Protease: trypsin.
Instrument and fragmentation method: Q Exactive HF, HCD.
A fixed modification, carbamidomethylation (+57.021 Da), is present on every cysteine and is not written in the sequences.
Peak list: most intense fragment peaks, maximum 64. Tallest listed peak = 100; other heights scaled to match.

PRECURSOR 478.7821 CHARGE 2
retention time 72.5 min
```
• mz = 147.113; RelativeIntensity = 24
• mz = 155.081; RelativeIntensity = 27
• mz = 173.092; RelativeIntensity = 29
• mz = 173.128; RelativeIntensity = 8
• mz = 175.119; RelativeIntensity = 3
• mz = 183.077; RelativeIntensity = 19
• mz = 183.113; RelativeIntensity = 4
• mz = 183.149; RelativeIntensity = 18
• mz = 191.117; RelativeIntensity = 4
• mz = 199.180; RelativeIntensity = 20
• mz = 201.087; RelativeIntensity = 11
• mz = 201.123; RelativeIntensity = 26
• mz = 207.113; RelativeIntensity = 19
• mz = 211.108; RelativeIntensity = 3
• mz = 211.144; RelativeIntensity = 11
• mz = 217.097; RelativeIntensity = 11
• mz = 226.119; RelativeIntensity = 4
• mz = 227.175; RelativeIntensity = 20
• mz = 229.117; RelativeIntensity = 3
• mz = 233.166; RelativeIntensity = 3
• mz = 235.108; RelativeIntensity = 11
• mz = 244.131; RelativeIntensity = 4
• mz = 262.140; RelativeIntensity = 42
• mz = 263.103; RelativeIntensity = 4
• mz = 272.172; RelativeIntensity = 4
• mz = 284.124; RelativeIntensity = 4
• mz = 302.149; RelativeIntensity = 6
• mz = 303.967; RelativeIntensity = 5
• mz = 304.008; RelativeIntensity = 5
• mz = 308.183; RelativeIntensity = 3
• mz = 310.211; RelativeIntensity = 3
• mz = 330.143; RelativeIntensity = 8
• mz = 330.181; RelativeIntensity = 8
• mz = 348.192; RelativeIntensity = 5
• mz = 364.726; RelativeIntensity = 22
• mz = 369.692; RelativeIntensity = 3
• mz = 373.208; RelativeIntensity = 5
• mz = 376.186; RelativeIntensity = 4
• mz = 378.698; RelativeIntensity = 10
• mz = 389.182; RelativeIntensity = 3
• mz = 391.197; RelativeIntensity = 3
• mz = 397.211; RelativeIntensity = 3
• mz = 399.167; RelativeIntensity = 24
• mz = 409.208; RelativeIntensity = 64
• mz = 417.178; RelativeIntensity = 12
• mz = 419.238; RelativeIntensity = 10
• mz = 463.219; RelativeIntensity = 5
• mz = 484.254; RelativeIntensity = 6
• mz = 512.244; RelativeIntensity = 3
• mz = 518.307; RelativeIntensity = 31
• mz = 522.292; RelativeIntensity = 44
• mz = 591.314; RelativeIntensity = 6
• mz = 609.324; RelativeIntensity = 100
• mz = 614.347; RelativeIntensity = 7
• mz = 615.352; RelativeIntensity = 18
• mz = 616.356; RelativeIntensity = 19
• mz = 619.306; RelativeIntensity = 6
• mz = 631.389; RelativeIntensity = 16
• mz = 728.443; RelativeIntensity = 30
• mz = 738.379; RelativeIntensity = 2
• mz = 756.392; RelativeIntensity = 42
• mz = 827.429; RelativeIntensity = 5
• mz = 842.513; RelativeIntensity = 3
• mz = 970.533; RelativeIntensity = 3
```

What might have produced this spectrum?
1. EVPLVFPR: 99%

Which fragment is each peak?
518.307 -> y4+ | 728.443 -> y6+ | 201.123 -> a2+ | 364.726 -> y6++ | 631.389 -> y5+ | 419.238 -> y3+ | 272.172 -> y2+ | 211.108 -> b2-H2O+ | 229.117 -> b2+ | 175.119 -> y1+
Likely interfering peptide: EAFSLFDK [z=2] - 147.113 -> y1+ | 201.087 -> b2+ | 262.140 -> y2+ | 409.208 -> y3+ | 522.292 -> y4+ | 609.324 -> y5+ | 756.392 -> y6+ | 827.429 -> y7+